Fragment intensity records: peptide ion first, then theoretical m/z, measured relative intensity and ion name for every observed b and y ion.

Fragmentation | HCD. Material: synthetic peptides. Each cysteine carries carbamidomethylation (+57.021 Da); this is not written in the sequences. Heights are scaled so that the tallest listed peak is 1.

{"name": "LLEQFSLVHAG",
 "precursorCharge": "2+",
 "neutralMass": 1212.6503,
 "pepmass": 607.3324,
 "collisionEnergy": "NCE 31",
 "masses": [147.076, 227.175, 284.135, 356.218, 365.698, 383.204, 429.727, 484.277, 494.248, 496.288, 534.298, 583.320, 718.377, 730.388, 858.447, 987.489, 1100.573],
 "heights": [0.050, 1.000, 0.950, 0.200, 0.040, 0.380, 0.050, 0.090, 0.040, 0.240, 0.020, 0.560, 0.020, 0.650, 0.290, 0.660, 0.120],
 "annotation": ["y2", "b2", "y3", "b3", "y7^2", "y4", "y8^2", "b4", "y9^2", "y5", "b9^2", "y6", "b6", "y7", "y8", "y9", "y10"]}

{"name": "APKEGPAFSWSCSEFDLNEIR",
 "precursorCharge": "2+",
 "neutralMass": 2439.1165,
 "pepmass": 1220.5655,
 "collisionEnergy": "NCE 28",
 "masses": [175.119, 288.203, 297.192, 426.235, 483.256, 644.373, 798.414, 1071.526, 1136.521, 1185.047, 1369.605],
 "heights": [0.200, 0.400, 0.400, 0.600, 0.400, 1.000, 0.600, 0.200, 1.000, 0.400, 0.400],
 "annotation": ["y1", "y2", "b3", "b4", "b5", "y5", "b8", "b10", "y19^2", "y20^2", "y11"]}

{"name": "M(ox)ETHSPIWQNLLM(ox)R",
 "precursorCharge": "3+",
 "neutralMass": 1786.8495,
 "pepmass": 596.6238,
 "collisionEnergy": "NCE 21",
 "masses": [175.119, 322.154, 331.686, 395.716, 406.684, 435.238, 488.755, 499.724, 548.323, 563.753, 602.224, 620.774, 662.365, 677.316, 756.393, 790.424, 812.361, 976.503, 998.440, 1126.499],
 "heights": [0.105, 0.105, 0.053, 0.211, 0.211, 0.579, 0.474, 0.421, 0.263, 0.474, 0.053, 0.579, 0.895, 0.368, 0.053, 0.421, 1.000, 0.158, 0.263, 0.053],
 "annotation": ["y1", "y2", "y5^2", "y6^2", "b7^2", "y3", "y7^2", "b8^2", "y4", "b9^2", "b5", "b10^2", "y5", "b11^2", "y12^2", "y6", "b7", "y7", "b8", "b9"]}

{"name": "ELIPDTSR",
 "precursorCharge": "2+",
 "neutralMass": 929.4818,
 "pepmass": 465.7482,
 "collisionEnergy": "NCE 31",
 "masses": [175.119, 243.134, 288.143, 344.685, 363.199, 478.226, 575.278, 688.362],
 "heights": [0.020, 0.300, 0.290, 0.010, 0.200, 0.090, 1.000, 0.110],
 "annotation": ["y1", "b2", "y5^2", "y6^2", "y3", "y4", "y5", "y6"]}

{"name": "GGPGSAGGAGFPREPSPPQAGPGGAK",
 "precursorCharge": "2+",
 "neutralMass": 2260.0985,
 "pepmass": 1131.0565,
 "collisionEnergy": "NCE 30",
 "masses": [429.246, 486.267, 557.304, 879.468, 917.963, 1058.004, 1063.553, 1074.035, 1198.560, 1382.645, 1445.750],
 "heights": [0.600, 0.800, 0.400, 1.000, 0.200, 0.200, 0.200, 0.400, 0.200, 0.400, 0.400],
 "annotation": ["y5", "y6", "y7", "y10", "y20^2", "b25^2", "y12", "y24^2", "b14", "b16", "y15"]}